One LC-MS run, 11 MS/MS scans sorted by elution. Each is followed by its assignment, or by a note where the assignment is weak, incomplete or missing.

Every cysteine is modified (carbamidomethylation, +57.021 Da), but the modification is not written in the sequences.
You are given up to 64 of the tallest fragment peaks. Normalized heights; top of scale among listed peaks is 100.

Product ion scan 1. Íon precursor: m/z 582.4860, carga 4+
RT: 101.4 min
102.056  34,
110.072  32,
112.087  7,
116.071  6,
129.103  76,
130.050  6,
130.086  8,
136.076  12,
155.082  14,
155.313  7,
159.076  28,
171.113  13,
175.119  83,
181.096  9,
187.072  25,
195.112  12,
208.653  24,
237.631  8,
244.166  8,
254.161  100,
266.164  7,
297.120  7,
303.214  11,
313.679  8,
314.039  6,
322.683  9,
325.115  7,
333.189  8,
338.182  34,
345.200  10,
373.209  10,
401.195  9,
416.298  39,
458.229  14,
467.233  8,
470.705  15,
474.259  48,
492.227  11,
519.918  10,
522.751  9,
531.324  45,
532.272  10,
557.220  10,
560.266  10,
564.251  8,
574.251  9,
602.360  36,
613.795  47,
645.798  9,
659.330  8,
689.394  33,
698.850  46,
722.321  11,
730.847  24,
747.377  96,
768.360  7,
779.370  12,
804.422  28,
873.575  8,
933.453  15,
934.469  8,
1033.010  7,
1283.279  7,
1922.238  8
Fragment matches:
- y1+ +R, 175.119
- y2+ +K, 303.214
- y3+ +L, 416.298
- y3++, 208.653
- y4+ +D, 531.324
- y4++, 266.164
- y5+ +A, 602.360
- y6+ +S, 689.394
- y6++, 345.200
- y7+ +D, 804.422
- y8+ +E, 933.453
- y8++, 467.233
- y10++ +GE, 560.266
- b5+, 574.251
- y8-H2O++, 458.229
- y9-H2O++, 522.751
- b5-NH3+, 557.220
- imm E, 102.056
- imm R-NH3, 112.087
Best hit: KDSNELS[Phospho]DS[Phospho]AGEEDSADLKR at M+1
Match probability: 0.98
Alternative assignments: nothing close

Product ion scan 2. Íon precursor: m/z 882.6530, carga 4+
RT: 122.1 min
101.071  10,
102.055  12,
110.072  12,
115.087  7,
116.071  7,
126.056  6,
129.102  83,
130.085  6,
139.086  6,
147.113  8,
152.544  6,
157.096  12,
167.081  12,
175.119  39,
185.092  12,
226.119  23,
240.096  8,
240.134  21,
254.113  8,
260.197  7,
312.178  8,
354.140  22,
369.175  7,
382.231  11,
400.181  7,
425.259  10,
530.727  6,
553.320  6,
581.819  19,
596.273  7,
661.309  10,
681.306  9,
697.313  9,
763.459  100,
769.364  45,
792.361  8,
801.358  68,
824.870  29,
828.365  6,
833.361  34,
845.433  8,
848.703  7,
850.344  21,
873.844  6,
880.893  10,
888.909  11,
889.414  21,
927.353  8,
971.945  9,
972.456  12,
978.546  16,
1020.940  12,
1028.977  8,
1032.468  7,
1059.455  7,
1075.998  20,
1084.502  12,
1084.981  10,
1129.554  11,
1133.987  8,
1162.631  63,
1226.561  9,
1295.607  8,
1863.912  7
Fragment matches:
- y1+ +R, 175.119
- y2+ +H, 312.178
- y3+ +I, 425.259
- y4+ +Q, 553.320
- y6+ +PL, 763.459
- y6++, 382.231
- y8+ +SQ, 978.546
- y10+ +PS, 1162.631
- y10++, 581.819
- y13-NH3++, 769.364
- b2-H2O+, 240.134
- b3-H2O+, 369.175
- b3-H2O++, 185.092
- b16-H3PO4++, 888.909
- b18-H3PO4++, 1020.940
- internal PQ, 226.119
- internal ESH, 354.140
- internal QPSS, 400.181
- imm Q, 101.071
- imm E, 102.055
- imm H, 110.072
- b16-H3PO4++ M+1, 889.414
Best hit: KEESHSNDQS[Phospho]PQIRASPS[Phospho]PQPSSQPLQIHR at M+2
Match probability: 0.35
Alternative assignments: KEESHSNDQSPQIRAS[Phospho]PS[Phospho]PQPSSQPLQIHR at M+2 [0.15]; KEESHS[Phospho]NDQSPQIRASPS[Phospho]PQPSSQPLQIHR at M+2 [0.10]; KEES[Phospho]HSNDQSPQIRASPS[Phospho]PQPSSQPLQIHR at M+2 [0.10]

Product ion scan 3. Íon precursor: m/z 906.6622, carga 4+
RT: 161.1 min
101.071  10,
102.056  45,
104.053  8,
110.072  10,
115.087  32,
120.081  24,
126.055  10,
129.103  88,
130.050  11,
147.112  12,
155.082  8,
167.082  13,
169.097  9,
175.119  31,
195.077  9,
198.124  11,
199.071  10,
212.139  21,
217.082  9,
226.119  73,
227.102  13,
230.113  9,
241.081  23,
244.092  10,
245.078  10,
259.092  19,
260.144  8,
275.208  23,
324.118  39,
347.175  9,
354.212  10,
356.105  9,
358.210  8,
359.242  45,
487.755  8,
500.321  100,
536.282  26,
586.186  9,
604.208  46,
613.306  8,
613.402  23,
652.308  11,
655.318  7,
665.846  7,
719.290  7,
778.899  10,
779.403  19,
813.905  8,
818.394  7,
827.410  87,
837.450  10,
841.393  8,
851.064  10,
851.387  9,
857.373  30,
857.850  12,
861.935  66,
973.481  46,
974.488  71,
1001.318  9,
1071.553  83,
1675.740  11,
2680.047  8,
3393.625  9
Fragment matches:
- y1+ +R, 175.119
- y3+ +AI, 359.242
- y7+, 837.450
- y8+ +H, 974.488
- y8++, 487.755
- y9+ +P, 1071.553
- y9++, 536.282
- y11++ +MK, 665.846
- y13++ +PE, 778.899
- b3+ +KTQ, 358.210
- b9+, 973.481
- y15-H3PO4++, 861.935
- b2-H2O+, 212.139
- b6-H2O+, 655.318
- internal PGSCSD, 604.208
- imm Q, 101.071
- imm E, 102.056
- imm M, 104.053
- imm H, 110.072
- y13++ M+1, 779.403
Best hit: KTQPSMVSNPGSCSDPQPS[Phospho]PEMKPHSYLDAIR at M+2
Match probability: 0.90
Alternative assignments: nothing close

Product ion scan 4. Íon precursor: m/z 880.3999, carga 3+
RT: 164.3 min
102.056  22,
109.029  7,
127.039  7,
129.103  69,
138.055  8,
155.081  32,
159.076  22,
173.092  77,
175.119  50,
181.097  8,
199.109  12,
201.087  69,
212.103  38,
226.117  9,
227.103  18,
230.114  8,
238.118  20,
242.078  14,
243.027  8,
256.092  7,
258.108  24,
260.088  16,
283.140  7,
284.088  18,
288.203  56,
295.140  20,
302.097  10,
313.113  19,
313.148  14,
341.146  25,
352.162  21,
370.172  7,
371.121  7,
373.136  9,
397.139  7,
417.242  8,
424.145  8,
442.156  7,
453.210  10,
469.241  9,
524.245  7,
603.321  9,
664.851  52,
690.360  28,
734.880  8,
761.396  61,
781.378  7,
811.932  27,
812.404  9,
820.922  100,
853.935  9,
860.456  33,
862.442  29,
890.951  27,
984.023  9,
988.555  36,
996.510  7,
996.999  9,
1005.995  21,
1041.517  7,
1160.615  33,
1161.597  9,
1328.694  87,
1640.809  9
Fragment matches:
- y1+ +R, 175.119
- y2+ +L, 288.203
- y3+ +E, 417.242
- y4+ +W, 603.321
- y5+ +S, 690.360
- y6+ +A, 761.396
- y7+ +V, 860.456
- y8+ +K, 988.555
- y10+ +GD, 1160.615
- y12+ +PA, 1328.694
- y12++, 664.851
- y16++, 820.922
- b2+ +AE, 201.087
- b3+ +G, 258.108
- b4+ +D, 373.136
- y14-H2O++, 734.880
- y16-NH3++, 812.404
- y17-H3PO4++, 862.442
- y18-H3PO4++, 890.951
- b5-H2O+, 442.156
- a2+, 173.092
- a3+, 230.114
- internal PG, 155.081
- internal SA, 159.076
- internal TP-H2O, 181.097
- internal TP, 199.109
- internal PGG, 212.103
- internal PAG, 226.117
- internal GDS-H2O, 242.078
- internal GDS, 260.088
- internal EGD-H2O, 284.088
- internal EGD, 302.097
- internal PGGT, 313.148
- internal PAGD, 341.146
- internal PAGDK, 469.241
- imm E, 102.056
Best hit: AEGDSAGTAGT[Phospho]PGGTPAGDKVASWELR at M+1
Match probability: 0.95
Alternative assignments: nothing close

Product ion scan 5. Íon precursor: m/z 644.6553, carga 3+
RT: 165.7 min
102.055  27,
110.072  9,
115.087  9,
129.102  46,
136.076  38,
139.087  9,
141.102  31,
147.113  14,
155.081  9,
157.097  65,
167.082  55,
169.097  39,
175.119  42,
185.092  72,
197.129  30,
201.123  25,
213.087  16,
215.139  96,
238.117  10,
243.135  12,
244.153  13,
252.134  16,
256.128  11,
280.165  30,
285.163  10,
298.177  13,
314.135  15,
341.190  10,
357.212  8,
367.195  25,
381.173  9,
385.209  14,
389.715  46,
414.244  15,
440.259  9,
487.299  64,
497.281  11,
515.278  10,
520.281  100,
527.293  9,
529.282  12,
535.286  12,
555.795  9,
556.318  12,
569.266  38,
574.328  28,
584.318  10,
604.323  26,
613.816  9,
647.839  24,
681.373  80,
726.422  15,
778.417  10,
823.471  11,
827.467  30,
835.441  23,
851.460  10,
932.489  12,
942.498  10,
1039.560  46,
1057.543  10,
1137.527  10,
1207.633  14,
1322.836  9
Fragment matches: no ion series assigned
Best hit: unassigned

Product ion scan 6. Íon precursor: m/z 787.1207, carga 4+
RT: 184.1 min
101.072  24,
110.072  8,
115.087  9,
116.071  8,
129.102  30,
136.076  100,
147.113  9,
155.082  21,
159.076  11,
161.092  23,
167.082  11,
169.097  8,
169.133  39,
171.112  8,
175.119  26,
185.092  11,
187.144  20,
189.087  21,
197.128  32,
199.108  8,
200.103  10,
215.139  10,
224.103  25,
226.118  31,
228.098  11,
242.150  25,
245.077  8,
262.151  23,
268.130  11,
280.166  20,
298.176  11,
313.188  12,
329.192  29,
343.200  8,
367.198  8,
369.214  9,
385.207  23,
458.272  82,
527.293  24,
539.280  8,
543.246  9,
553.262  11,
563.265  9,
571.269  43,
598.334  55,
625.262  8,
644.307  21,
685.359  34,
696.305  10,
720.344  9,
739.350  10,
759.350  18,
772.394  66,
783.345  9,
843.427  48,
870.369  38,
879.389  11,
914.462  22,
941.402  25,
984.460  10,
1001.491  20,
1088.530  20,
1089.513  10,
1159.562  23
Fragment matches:
- y1+ +R, 175.119
- y2+ +S, 262.151
- y4+ +PV, 458.272
- y5+ +S[Phospho], 625.262
- y6+ +A, 696.305
- y7+ +S, 783.345
- y8+ +S, 870.369
- y9+ +A, 941.402
- b2+ +TS, 189.087
- b4+ +PV, 385.207
- b8+, 759.350
- b11+ +PAG, 984.460
- y5-H3PO4+, 527.293
- y6-H3PO4+, 598.334
- y7-H3PO4+, 685.359
- y8-H3PO4+, 772.394
- y9-H3PO4+, 843.427
- y10-H3PO4+, 914.462
- y11-H3PO4+, 1001.491
- y12-H3PO4+, 1088.530
- y13-H3PO4+, 1159.562
- b3-H2O+, 268.130
- b4-H2O+, 367.198
- b6-H2O+, 539.280
- a2+, 161.092
- internal GP, 155.082
- internal AS, 159.076
- internal SP-H2O, 167.082
- internal PA, 169.097
- internal PV-CO, 169.133
- internal SP, 185.092
- internal TL-CO, 187.144
- internal PV, 197.128
- internal QA, 200.103
- internal TL, 215.139
- internal PAG, 226.118
- internal LQ, 242.150
- internal PVT-H2O, 280.166
- internal PVT, 298.176
- internal LQA, 313.188
- internal PVTA, 369.214
- internal PVTASD, 571.269
- imm Q, 101.072
- imm Y, 136.076
Best hit: TSPVTASDPAGPSYAAATLQASSAASSAS[Phospho]PVSR at M+2
Match probability: 0.98
Alternative assignments: nothing close

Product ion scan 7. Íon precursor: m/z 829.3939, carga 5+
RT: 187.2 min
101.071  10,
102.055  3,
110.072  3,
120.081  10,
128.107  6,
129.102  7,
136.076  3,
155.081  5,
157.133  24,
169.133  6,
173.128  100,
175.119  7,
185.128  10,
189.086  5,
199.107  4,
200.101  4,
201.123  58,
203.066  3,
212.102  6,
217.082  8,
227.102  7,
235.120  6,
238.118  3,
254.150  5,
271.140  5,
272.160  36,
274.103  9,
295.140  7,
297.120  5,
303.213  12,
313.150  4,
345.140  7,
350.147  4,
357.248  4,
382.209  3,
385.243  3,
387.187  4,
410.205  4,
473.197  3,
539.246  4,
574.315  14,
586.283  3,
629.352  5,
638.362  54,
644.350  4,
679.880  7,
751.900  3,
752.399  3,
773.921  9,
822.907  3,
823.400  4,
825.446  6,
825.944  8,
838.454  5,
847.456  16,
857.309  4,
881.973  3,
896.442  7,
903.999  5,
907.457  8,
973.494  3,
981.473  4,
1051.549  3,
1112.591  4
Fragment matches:
- y2+ +RK, 303.213
- y11++, 638.362
- y14++ +STT[Phospho], 822.907
- y15++ +F, 896.442
- b2+ +TV, 201.123
- b3+ +A, 272.160
- b4+ +I, 385.243
- y1-H2O+, 129.102
- y11-H2O++, 629.352
- y12-H3PO4++, 679.880
- y14-H3PO4++, 773.921
- y15-H3PO4++, 847.456
- y16-H3PO4++, 903.999
- b3-H2O+, 254.150
- a2+, 173.128
- a4+, 357.248
- internal PG, 155.081
- internal AI-CO, 157.133
- internal AI, 185.128
- internal ST, 189.086
- internal AQ, 200.101
- internal SD, 203.066
- internal PGG, 212.102
- internal PH, 235.120
- internal AAQ, 271.140
- internal SDA, 274.103
- internal PGGT, 313.150
- internal SDAA, 345.140
- internal PHD, 350.147
- internal AISD, 387.187
- imm Q, 101.071
- imm H, 110.072
- imm F, 120.081
- imm Y, 136.076
Best hit: TVAISDAAQLPHDYCTT[Phospho]PGGTLFSTT[Phospho]PGGTRIIYDRK at M+2
Match probability: 0.35
Alternative assignments: TVAIS[Phospho]DAAQLPHDYCTTPGGTLFSTT[Phospho]PGGTRIIYDRK at M+2 [0.20]; TVAISDAAQLPHDY[Phospho]CTTPGGTLFSTT[Phospho]PGGTRIIYDRK at M+2 [0.10]; TVAISDAAQLPHDYCT[Phospho]TPGGTLFSTT[Phospho]PGGTRIIYDRK at M+2 [0.10]

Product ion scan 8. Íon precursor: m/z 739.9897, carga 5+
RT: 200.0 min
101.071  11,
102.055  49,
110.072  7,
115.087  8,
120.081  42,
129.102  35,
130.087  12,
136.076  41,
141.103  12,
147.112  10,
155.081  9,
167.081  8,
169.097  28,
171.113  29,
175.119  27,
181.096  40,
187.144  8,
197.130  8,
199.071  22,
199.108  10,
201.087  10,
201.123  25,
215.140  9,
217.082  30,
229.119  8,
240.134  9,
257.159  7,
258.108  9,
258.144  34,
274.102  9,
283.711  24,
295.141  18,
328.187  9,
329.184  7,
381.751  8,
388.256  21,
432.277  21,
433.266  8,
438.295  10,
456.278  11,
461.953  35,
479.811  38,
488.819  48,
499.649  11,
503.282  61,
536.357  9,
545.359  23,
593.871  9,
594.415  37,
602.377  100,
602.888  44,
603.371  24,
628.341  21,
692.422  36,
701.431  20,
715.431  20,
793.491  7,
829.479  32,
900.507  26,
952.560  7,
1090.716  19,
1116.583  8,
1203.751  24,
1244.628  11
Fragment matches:
- y1+ +K, 147.112
- y3+ +LQ, 388.256
- y4+ +D, 503.282
- y6+ +LV, 715.431
- y7+ +N, 829.479
- y8+ +A, 900.507
- y10+ +SE, 1116.583
- y12+ +GA, 1244.628
- b5+, 594.415
- b7++ +PA, 381.751
- b8++ +L, 438.295
- b9++ +T, 488.819
- b10++ +I, 545.359
- b11+ +N, 1203.751
- b11++, 602.377
- b13++ +PT, 701.431
- b15++ +IA, 793.491
- y1-H2O+, 129.102
- y1-NH3+, 130.087
- y2-H2O+, 257.159
- y2-NH3+, 258.144
- b9-H2O++, 479.811
- b10-H2O++, 536.357
- b11-NH3++, 593.871
- b13-H2O++, 692.422
- internal PA-CO, 141.103
- internal GP, 155.081
- internal PA, 169.097
- internal PT-CO, 171.113
- internal PT-H2O, 181.096
- internal LT-CO, 187.144
- internal PV, 197.130
- internal SE-H2O, 199.071
- internal PT, 199.108
- internal AE, 201.087
- internal DL-CO, 201.123
- internal LT, 215.140
- internal SE, 217.082
- internal DL, 229.119
- internal AEG, 258.108
- internal SEG, 274.102
- internal LVD, 328.187
- imm Q, 101.071
- imm E, 102.055
Best hit: RKPVLPALTINPTIAEGPS[Phospho]PTSEGASEANLVDLQK at M+2
Match probability: 0.70
Alternative assignments: RKPVLPALTINPTIAEGPSPTS[Phospho]EGASEANLVDLQK at M+2 [0.10]; RKPVLPALTINPTIAEGPSPT[Phospho]SEGASEANLVDLQK at M+2 [0.05]

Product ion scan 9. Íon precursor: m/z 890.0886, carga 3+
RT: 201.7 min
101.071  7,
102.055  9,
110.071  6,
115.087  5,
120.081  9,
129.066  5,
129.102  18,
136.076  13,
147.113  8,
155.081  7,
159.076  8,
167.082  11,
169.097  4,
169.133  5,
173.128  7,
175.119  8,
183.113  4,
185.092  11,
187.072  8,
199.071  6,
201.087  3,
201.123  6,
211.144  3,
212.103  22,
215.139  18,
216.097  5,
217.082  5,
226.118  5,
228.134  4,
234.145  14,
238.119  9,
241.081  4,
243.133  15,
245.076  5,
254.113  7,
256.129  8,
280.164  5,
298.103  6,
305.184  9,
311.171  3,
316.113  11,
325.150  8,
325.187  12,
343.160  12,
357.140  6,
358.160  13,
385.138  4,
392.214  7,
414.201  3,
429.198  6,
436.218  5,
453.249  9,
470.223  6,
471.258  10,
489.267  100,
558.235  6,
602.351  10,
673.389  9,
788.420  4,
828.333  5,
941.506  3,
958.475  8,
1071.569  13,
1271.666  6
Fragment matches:
- y1+ +K, 147.113
- y2+ +S, 234.145
- y3+ +A, 305.184
- y4+ +S, 392.214
- y5+ +P, 489.267
- y6+ +L, 602.351
- y7+ +A, 673.389
- y8+ +D, 788.420
- b2+ +LE, 243.133
- b3+ +D, 358.160
- b4+ +A, 429.198
- b5+ +E, 558.235
- y1-H2O+, 129.102
- y5-H2O+, 471.258
- y11-H3PO4+, 1071.569
- b8-H2O+, 828.333
- a2+, 215.139
- internal SA, 159.076
- internal PS-H2O, 167.082
- internal SL-CO, 173.128
- internal SL-H2O, 183.113
- internal PS, 185.092
- internal DA, 187.072
- internal ES-H2O, 199.071
- internal AE, 201.087
- internal SL, 201.123
- internal LP, 211.144
- internal NP, 212.103
- internal QS, 216.097
- internal ES, 217.082
- internal NL, 228.134
- internal PSA-H2O, 238.119
- internal ED, 245.076
- internal PSA, 256.129
- internal EDA-H2O, 298.103
- internal EDA, 316.113
- internal PNL, 325.187
- internal PSAS, 343.160
- internal PNLQ, 453.249
- imm Q, 101.071
- imm E, 102.055
Best hit: LEDAESSNPNLQSLLS[Phospho]TDALPSASK at M+1
Match probability: 0.80
Alternative assignments: LEDAESSNPNLQSLLST[Phospho]DALPSASK at M+1 [0.15]

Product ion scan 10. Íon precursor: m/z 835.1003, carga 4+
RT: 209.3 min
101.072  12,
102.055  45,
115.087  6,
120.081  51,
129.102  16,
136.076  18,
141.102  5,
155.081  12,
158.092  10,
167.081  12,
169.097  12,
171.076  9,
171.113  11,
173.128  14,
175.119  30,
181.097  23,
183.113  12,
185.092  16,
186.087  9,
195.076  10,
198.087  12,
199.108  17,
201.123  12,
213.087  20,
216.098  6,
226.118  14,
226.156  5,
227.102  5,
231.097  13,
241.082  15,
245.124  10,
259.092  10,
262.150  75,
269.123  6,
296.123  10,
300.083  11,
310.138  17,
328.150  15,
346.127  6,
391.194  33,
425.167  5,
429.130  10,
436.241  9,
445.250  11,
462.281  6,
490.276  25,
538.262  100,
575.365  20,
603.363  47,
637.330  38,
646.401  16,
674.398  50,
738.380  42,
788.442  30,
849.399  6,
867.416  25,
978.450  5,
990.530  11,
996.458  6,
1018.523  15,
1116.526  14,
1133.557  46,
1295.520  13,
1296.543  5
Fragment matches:
- y1+ +R, 175.119
- y2+ +S, 262.150
- y3+ +E, 391.194
- y4+ +F, 538.262
- y5+ +V, 637.330
- y6+ +T, 738.380
- y7+ +E, 867.416
- y8+ +E, 996.458
- b4+, 490.276
- b5+ +L, 603.363
- b6+ +A, 674.398
- b7+ +N, 788.442
- b8++ +T, 445.250
- b9+ +E, 1018.523
- b10+ +D, 1133.557
- y1-NH3+, 158.092
- y2-NH3+, 245.124
- y7-H2O+, 849.399
- y8-H2O+, 978.450
- y11-H3PO4+, 1295.520
- b8-H2O++, 436.241
- b10-NH3+, 1116.526
- a4+, 462.281
- a5+, 575.365
- a6+, 646.401
- a9+, 990.530
- internal GL, 171.113
- internal TV-CO, 173.128
- internal PT-H2O, 181.097
- internal TV-H2O, 183.113
- internal DP-CO, 185.092
- internal AN, 186.087
- internal NT-H2O, 198.087
- internal PT, 199.108
- internal TV, 201.123
- internal DP, 213.087
- internal NT, 216.098
- internal TE, 231.097
- internal EE-H2O, 241.082
- internal EE, 259.092
- internal PTE-H2O, 310.138
- internal PTE, 328.150
- internal TED, 346.127
- imm E, 102.055
- imm F, 120.081
- imm Y, 136.076
Best hit: RYGLLANTEDPTEMAS[Phospho]LDS[Phospho]DEETVFESR at M+2
Match probability: 0.45
Alternative assignments: RYGLLANTEDPT[Phospho]EMASLDS[Phospho]DEETVFESR at M+2 [0.35]; RYGLLANTEDPT[Phospho]EMAS[Phospho]LDSDEETVFESR at M+2 [0.15]

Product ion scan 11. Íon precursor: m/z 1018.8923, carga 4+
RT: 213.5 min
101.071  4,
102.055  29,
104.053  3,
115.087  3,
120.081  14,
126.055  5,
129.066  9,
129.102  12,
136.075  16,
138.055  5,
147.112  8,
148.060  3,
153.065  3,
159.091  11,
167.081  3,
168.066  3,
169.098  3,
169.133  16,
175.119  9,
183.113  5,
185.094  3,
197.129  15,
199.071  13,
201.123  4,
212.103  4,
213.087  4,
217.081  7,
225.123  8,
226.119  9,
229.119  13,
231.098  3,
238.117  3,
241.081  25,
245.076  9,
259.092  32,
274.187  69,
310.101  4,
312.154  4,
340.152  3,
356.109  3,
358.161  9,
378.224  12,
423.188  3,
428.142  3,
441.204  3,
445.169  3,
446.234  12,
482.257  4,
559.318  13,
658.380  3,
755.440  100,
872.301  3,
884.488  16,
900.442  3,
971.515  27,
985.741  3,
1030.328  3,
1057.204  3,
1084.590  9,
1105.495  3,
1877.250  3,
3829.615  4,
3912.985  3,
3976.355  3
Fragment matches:
- y1+ +R, 175.119
- y2+ +V, 274.187
- y4+ +GD, 446.234
- y5+ +L, 559.318
- y6+ +V, 658.380
- y7+ +P, 755.440
- y7++, 378.224
- y8+ +E, 884.488
- y9+ +S, 971.515
- y10+ +L, 1084.590
- b2+ +GA, 129.066
- b3-H2O+, 212.103
- a2+, 101.071
- internal PV-CO, 169.133
- internal LS-H2O, 183.113
- internal PV, 197.129
- internal SE-H2O, 199.071
- internal LS, 201.123
- internal SE, 217.081
- internal EV, 229.119
- internal EE-CO, 231.098
- internal EE-H2O, 241.081
- internal ED, 245.076
- internal EE, 259.092
- internal EEV-H2O, 340.152
- internal EEV, 358.161
- internal WEE, 445.169
- internal PVLGD, 482.257
- imm E, 102.055
- imm M, 104.053
- imm W, 159.091
Best hit: GATM[Oxidation]NEDS[Phospho]NEEEEES[Phospho]ENDWEEVEELSEPVLGDVR at M+1
Match probability: 0.40
Alternative assignments: GAT[Phospho]M[Oxidation]NEDSNEEEEES[Phospho]ENDWEEVEELSEPVLGDVR at M+1 [0.25]; GAT[Phospho]M[Oxidation]NEDS[Phospho]NEEEEESENDWEEVEELSEPVLGDVR at M+1 [0.20]

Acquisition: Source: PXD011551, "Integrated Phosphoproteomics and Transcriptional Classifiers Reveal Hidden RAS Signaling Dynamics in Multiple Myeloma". Sample organism: Homo sapiens. Recorded for this sample: health: multiple myeloma; strain: MM.1S; extract: phosphopeptide enrichment (Fe3+-IMAC). The digesting enzyme was trypsin. Spectra were recorded on Q Exactive Plus using HCD fragmentation.